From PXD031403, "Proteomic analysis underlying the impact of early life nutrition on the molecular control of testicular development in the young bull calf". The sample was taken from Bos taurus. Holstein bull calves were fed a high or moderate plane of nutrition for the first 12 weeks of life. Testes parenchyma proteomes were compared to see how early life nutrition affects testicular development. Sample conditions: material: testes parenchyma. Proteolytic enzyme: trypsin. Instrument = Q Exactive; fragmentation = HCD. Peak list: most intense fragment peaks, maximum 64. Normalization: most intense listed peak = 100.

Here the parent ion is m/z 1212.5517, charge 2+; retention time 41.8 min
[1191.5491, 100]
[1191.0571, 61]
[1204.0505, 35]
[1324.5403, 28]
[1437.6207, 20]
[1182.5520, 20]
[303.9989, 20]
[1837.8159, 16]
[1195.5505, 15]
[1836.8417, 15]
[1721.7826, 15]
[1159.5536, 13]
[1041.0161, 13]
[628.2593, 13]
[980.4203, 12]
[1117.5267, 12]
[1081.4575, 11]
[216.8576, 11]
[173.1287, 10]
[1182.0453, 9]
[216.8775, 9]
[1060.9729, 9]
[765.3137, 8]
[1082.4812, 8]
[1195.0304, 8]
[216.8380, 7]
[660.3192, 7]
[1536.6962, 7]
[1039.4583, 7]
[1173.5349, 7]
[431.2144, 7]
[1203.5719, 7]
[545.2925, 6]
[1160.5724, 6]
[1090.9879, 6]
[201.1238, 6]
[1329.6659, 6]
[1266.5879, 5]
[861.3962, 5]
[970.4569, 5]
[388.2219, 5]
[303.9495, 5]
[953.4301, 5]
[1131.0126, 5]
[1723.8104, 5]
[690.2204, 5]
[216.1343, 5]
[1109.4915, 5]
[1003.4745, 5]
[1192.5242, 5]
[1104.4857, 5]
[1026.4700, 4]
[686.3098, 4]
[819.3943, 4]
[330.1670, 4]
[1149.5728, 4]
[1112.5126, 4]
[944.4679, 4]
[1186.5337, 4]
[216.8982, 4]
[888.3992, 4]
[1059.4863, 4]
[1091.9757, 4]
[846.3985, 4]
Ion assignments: 173.1287 a2, 201.1238 b2, 330.1670 b3, 431.2144 b4, 628.2593 y5, 686.3098 b6-NH3, 765.3137 y6, 861.3962 y15(2+), 888.3992 b8, 970.4569 b9-NH3, 980.4203 y8, 1039.4583 y18-NH3(2+), 1081.4575 y9, 1082.4812 b19(2+), 1204.0505 precursor-NH3(2+), 1324.5403 y11, 1437.6207 y12, 1536.6962 y13, 1721.7826 y15
Proposed peptides:
  TVETR(cit)DGQVINETSQHHDDLE - 99%
Mods: citrullination on R5
Calculated mass: 2423.0837 Da
Intensity explained: 30%
Protein: Vimentin (VIM, P48616)
Order not fixed by the main ion series: T1-V2, R5-D6, G7-Q8, N11-E12, S14-Q15, H17-D19, L20-E21